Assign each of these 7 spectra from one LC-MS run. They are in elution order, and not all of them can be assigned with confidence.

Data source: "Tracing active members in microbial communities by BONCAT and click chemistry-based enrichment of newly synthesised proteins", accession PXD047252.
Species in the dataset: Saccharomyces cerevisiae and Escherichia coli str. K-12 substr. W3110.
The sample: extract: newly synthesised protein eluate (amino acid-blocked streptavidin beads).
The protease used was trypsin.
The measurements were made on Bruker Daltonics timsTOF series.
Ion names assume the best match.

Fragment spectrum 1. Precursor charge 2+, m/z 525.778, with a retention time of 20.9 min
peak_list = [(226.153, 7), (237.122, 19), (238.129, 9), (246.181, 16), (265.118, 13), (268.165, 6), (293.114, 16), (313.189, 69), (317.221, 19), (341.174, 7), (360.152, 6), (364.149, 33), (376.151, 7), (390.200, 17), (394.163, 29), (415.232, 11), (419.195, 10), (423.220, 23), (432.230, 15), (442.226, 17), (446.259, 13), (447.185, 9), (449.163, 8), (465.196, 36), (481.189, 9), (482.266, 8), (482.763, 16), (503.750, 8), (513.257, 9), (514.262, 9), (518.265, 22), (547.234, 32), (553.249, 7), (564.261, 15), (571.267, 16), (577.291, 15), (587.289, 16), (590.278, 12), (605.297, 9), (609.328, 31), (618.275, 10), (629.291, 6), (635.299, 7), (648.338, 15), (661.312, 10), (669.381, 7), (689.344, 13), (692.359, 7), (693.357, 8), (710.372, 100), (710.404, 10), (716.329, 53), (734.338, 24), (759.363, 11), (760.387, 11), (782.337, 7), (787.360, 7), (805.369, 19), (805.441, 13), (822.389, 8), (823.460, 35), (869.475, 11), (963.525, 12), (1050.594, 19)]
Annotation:
- y2, 246.181
- y3, 317.221
- int. YEA, 364.149
- int. TYE-H2O, 376.151
- int. TYE, 394.163
- b5, 442.226
- y4, 446.259
- y9++, 482.266
- b6-H2O, 587.289
- b6, 605.297
- y5, 609.328
- y6-H2O, 692.359
- y6-NH3, 693.357
- y6, 710.372
- b7-H2O, 716.329
- b7, 734.338
- b8-H2O, 787.360
- b8, 805.369
- y7-H2O, 805.441
- y7, 823.460
- y9, 963.525
Best match: SGT[Dehydrated]LTYEAVK - more likely than not; alternatively S[Dehydrated]GTLTYEAVK - less likely
Precursor neutral mass: 1049.541 Da

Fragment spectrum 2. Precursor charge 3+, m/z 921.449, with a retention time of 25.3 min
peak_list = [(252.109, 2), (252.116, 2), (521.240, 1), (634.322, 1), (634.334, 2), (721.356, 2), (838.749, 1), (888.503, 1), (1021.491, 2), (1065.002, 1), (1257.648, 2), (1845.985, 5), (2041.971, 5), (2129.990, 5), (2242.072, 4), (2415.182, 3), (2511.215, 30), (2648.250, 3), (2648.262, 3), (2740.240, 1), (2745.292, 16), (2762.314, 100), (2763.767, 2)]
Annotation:
- b2, 252.109
- b5, 521.240
- b6, 634.334
- b7, 721.356
- y21++, 1021.491
- y22++, 1065.002
- y21, 2041.971
- y23, 2242.072
- y26, 2511.215
- y27, 2648.262
- precursor, 2762.314
Best match: NHPTAISPWPGAATGSGGEIRDEGATGR - about even
Precursor neutral mass: 2761.325 Da

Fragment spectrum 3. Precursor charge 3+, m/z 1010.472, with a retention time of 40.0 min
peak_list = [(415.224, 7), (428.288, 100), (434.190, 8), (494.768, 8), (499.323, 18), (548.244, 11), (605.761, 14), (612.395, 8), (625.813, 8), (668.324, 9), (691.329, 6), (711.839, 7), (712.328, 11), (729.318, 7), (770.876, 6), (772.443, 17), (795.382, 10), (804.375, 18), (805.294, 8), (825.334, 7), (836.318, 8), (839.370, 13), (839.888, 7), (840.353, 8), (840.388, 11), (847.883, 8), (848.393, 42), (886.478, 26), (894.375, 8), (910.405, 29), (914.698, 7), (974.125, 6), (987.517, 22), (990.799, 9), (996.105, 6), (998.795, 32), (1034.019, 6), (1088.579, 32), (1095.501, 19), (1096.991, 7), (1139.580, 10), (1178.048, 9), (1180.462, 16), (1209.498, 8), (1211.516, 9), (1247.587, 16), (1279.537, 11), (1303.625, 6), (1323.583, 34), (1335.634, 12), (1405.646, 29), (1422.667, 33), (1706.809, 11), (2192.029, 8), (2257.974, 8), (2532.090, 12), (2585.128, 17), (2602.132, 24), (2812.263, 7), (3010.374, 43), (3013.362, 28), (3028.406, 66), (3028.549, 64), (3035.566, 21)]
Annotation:
- y4, 428.288
- y5, 499.323
- b10++, 548.244
- b11++, 605.761
- y12++, 668.324
- b13++, 711.839
- y7, 772.443
- y15-H2O++, 795.382
- y15++, 804.375
- b7, 839.370
- b16++, 847.883
- y8, 886.478
- b8, 910.405
- y9, 987.517
- y10, 1088.579
- b10, 1095.501
- b22++, 1209.498
- b12, 1323.583
- y12, 1335.634
- b13-NH3, 1405.646
- b13, 1422.667
- y16, 1706.809
- b21, 2257.974
- b24-NH3, 2585.128
- b24, 2602.132
- b26, 2812.263
Best match: [Carbamyl]-GANFDKYAGQDIVSNASC[Carbamidomethyl]TTNC[Carbamidomethyl]LAPLAK - highly likely
Precursor neutral mass: 3028.394 Da

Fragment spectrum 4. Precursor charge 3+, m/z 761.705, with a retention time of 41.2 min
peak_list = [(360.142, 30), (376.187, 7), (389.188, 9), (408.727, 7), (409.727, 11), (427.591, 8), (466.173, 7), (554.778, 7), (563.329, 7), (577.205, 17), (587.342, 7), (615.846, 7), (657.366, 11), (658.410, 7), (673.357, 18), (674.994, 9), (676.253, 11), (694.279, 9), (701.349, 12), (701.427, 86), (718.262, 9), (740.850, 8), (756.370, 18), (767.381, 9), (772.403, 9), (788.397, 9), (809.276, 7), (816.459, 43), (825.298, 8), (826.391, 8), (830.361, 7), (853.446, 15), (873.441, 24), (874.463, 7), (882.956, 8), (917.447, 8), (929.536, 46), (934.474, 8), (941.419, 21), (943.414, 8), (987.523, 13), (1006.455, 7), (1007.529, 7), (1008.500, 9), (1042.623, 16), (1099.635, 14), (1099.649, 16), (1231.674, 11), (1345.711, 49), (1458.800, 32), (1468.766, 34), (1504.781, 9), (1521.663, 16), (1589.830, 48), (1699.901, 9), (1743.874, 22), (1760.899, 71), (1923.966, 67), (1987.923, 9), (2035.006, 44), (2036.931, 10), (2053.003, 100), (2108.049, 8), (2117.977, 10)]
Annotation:
- b3, 360.142
- y7++, 408.727
- int. YGNM, 466.173
- y5-NH3, 587.342
- y11++, 615.846
- y12++, 673.357
- b6-H2O, 676.253
- b6, 694.279
- y6, 701.427
- y7, 816.459
- b7, 825.298
- y8, 929.536
- y9, 1042.623
- y10, 1099.649
- y12, 1345.711
- y13, 1458.800
- y14, 1589.830
- y16-NH3, 1743.874
- y16, 1760.899
- y17, 1923.966
- y18-H2O, 2035.006
- y18, 2053.003
Best match: TEEYGNMIDMGILDPTKVTR - almost certain
Precursor neutral mass: 2282.093 Da

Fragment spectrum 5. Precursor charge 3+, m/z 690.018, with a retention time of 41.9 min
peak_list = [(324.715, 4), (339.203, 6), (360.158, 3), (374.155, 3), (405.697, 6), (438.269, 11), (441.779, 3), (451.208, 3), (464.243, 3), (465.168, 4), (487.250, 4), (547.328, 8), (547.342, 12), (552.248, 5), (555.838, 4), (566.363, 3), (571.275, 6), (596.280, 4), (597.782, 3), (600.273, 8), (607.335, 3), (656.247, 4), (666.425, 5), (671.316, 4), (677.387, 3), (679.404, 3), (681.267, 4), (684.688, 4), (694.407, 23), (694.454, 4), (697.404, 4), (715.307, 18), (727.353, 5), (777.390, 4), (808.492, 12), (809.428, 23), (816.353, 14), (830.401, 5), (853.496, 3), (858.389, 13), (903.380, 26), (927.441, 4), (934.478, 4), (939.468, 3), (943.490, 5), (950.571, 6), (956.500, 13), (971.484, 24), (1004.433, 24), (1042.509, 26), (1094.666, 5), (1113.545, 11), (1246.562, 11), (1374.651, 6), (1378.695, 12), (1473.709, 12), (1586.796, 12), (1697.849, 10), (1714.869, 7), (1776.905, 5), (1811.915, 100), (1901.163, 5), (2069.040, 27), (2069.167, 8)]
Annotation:
- int. PQL, 339.203
- int. VPQL, 438.269
- b5-NH3, 464.243
- int. PQLVK, 566.363
- y4, 600.273
- y5, 715.307
- y6, 816.353
- y7, 903.380
- b9, 950.571
- y8, 1004.433
- y10, 1246.562
- y11, 1374.651
- y12, 1473.709
- y13, 1586.796
- y14-NH3, 1697.849
- y14, 1714.869
- y15, 1811.915
Best match: GVVPQLVKEITSTDDFYR with an M+1 precursor - about even; alternatively GVVPQ[Deamidated]LVKEITSTDDFYR - less likely
Precursor neutral mass: 2067.032 Da (M+1 peak)

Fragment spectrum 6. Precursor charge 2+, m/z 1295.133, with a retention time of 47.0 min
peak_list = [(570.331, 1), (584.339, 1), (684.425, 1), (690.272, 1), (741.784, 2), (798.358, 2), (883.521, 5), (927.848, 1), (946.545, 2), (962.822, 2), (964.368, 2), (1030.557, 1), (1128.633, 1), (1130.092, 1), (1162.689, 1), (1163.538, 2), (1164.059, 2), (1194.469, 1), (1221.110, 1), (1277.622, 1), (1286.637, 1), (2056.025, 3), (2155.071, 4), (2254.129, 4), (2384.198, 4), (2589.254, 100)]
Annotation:
- b6, 570.331
- b9, 883.521
- precursor-NH3++, 1286.637
- b20, 2056.025
- b21, 2155.071
- b22, 2254.129
- precursor, 2589.254
Best match: VGKEGVITVEDGTGLQDELDVVEGM - about even
Precursor neutral mass: 2588.251 Da

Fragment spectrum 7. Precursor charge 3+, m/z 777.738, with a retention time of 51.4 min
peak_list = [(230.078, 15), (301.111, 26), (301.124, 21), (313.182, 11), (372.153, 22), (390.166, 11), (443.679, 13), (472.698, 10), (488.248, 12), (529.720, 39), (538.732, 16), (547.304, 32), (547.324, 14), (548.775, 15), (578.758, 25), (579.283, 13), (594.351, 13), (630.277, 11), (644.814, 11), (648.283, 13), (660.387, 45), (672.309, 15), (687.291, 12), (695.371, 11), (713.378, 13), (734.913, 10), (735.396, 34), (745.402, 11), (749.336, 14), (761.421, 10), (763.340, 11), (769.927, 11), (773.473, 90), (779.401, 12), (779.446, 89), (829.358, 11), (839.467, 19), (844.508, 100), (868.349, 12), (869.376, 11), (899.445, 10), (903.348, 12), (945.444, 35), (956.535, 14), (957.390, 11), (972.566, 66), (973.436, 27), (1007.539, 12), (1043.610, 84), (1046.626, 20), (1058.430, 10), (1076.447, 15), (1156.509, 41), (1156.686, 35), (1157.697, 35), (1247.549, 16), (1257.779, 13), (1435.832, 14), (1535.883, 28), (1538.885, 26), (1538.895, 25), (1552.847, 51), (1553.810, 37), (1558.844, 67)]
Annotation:
- b2, 230.078
- b3, 301.111
- int. LAQ, 313.182
- b4, 372.153
- y5, 547.304
- y6, 660.387
- y7, 773.473
- y8, 844.508
- b11-H2O, 957.390
- y9, 972.566
- y21-NH3++, 1007.539
- y10, 1043.610
- b12-H2O, 1058.430
- b12, 1076.447
- y11, 1156.686
- y11 iso1, 1157.697
Best match: NDAAGDGTTTATVLAQAIITEGLK - highly likely
Precursor neutral mass: 2330.192 Da